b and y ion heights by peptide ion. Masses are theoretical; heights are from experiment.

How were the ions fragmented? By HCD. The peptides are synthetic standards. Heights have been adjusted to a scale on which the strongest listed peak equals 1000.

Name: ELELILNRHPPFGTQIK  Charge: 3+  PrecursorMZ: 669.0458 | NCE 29
'147.1128' '268' <y1>
'243.1339' '240' <b2>
'260.1969' '112' <y2>
'372.1765' '180' <b3>
'395.7265' '100' <y7^2>
'444.2529' '1000' <y8^2>
'485.2606' '93' <b4>
'512.7823' '19' <y9^2>
'546.3246' '105' <y5>
'559.8195' '90' <b9^2>
'590.8329' '25' <y10^2>
'598.3447' '29' <b5>
'608.3458' '41' <b10^2>
'647.8544' '177' <y11^2>
'693.3930' '45' <y6>
'704.3964' '384' <y12^2>
'730.4064' '25' <b12^2>
'760.9384' '331' <y13^2>
'790.4457' '278' <y7>
'809.4410' '155' <b14^2>
'817.4805' '324' <y14^2>
'873.4703' '336' <b15^2>
'882.0018' '523' <y15^2>
'887.4985' '349' <y8>
'930.0123' '110' <b16^2>
'938.5438' '48' <y16^2>
'981.5728' '101' <b8>
'1118.6317' '392' <b9>

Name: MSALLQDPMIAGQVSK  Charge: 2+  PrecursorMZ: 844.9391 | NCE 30
'147.1128' '176' <y1>
'219.0798' '50' <b2>
'234.1448' '169' <y2>
'290.1169' '655' <b3>
'333.2133' '62' <y3>
'403.2010' '277' <b4>
'518.2933' '356' <y5>
'589.3304' '383' <y6>
'702.4145' '58' <y7>
'930.5077' '1000' <y9>
'1045.5347' '339' <y10>
'1173.5933' '229' <y11>
'1286.6772' '183' <y12>

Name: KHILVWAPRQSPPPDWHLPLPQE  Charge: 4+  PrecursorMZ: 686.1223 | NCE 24
'148.0604' '167' <y1>
'266.1612' '19' <b2>
'276.1190' '28' <y2>
'373.1718' '277' <y3>
'379.2452' '15' <b3>
'424.7607' '3' <b7^2>
'439.5911' '8' <b11^3>
'471.9420' '4' <b12^3>
'492.3293' '11' <b4>
'510.2691' '4' <y8^2>
'583.3086' '4' <y5>
'591.3977' '12' <b5>
'658.8829' '38' <b11^2>
'682.6989' '71' <b17^3>
'696.3926' '4' <y6>
'707.4093' '6' <b12^2>
'720.3936' '211' <b18^3>
'752.7445' '73' <b19^3>
'777.4770' '6' <b6>
'790.4391' '1000' <b20^3>
'822.7901' '60' <b21^3>
'861.9756' '83' <b15^2>
'865.4763' '205' <b22^3>
'871.7957' '6' <y22^3>
'947.4839' '10' <y16^2>
'955.0152' '23' <b16^2>
'1023.5447' '10' <b17^2>
'1080.0867' '32' <b18^2>
'1231.6106' '4' <y10>

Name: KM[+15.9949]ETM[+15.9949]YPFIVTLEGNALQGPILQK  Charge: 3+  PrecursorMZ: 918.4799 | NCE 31
'147.1128' '235' <y1>
'275.1714' '218' <y2>
'388.2554' '475' <y3>
'457.1933' '44' <b7^2>
'530.7275' '102' <b8^2>
'587.2696' '77' <b9^2>
'598.3923' '300' <y5>
'655.4138' '1000' <y6>
'687.3276' '85' <b11^2>
'783.4723' '358' <y7>
'816.3267' '183' <b6>
'896.5564' '514' <y8>
'929.4417' '76' <b16^2>
'967.5935' '282' <y9>
'1060.4479' '256' <b8>
'1081.6365' '235' <y10>
'1138.6578' '883' <y11>
'1173.5319' '95' <b9>
'1239.6511' '75' <y22^2>
'1267.7004' '877' <y12>
'1272.6003' '70' <b10>
'1380.7845' '644' <y13>

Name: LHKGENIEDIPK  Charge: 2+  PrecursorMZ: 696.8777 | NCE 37
'147.1128' '203' <y1>
'244.1656' '1000' <y2>
'251.1503' '758' <b2>
'357.2496' '85' <y3>
'379.2452' '36' <b3>
'396.7218' '11' <b7^2>
'436.2667' '20' <b4>
'472.2766' '33' <y4>
'518.7565' '58' <b9^2>
'565.3093' '37' <b5>
'571.8062' '25' <y10^2>
'601.3192' '25' <y5>
'679.3522' '80' <b6>
'714.4033' '13' <y6>
'792.4363' '46' <b7>
'828.4462' '16' <y7>
'921.4789' '27' <b8>
'957.4888' '11' <y8>
'1014.5102' '138' <y9>
'1036.5059' '228' <b9>
'1142.6052' '133' <y10>
'1149.5898' '62' <b10>